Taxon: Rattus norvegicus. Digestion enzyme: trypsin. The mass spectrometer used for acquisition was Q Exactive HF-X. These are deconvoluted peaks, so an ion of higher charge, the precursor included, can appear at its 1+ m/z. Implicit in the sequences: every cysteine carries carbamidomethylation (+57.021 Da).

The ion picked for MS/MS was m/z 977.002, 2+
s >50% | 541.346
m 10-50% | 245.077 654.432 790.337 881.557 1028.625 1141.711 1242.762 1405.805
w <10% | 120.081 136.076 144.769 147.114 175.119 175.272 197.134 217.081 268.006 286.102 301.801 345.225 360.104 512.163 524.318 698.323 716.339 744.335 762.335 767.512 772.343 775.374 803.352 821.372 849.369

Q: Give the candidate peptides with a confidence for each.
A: DEDSTYTLFNLIPVGLR
Probability: 99%

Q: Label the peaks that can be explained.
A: y5 at 541.346, y9 at 1028.625, y8 at 881.557, y11 at 1242.762, y10 at 1141.711, b2 at 245.077, y6 at 654.432, y1 at 175.119, b3 at 360.104, a2 at 217.081, y5-NH3 at 524.318, Y immonium at 136.076, y7 at 767.512, y3 at 345.225, F immonium at 120.081